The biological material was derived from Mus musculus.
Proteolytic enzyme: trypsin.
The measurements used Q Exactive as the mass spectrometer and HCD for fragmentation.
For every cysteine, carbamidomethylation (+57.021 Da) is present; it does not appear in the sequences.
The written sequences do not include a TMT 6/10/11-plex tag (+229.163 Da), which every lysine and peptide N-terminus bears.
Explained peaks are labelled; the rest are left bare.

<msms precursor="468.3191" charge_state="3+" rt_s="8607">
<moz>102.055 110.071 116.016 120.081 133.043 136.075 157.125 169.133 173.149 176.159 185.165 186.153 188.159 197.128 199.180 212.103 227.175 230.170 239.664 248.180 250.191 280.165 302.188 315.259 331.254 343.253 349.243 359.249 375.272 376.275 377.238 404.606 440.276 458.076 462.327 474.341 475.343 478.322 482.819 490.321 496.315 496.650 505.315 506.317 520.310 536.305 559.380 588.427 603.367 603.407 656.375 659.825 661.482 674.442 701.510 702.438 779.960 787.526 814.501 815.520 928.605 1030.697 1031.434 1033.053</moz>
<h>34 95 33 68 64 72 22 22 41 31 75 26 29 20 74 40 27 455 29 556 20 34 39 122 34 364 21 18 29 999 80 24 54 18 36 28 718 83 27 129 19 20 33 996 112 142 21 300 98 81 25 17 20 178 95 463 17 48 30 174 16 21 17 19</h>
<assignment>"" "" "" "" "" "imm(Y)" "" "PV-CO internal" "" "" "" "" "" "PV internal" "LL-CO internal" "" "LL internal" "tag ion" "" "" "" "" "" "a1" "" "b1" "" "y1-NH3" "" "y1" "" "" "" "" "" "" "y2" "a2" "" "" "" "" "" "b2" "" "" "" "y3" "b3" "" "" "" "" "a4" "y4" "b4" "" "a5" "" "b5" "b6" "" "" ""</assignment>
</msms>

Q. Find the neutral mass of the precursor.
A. 1401.935 Da = 3 × (m/z − 1.00728).

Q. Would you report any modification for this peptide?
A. None.

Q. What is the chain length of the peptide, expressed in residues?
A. Residue count: 8.

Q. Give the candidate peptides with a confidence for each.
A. LYPVLLVK, confident

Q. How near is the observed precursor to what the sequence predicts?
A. Since the calculated m/z is 468.3194, the error works out to -0.7 ppm.

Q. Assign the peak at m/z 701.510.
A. m/z 701.510 is assigned as y4, that is, the last 4 residues (LLVK), charge 1+.

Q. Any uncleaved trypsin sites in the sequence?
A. No site was missed.

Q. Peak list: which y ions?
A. y1, y2, y3 and y4.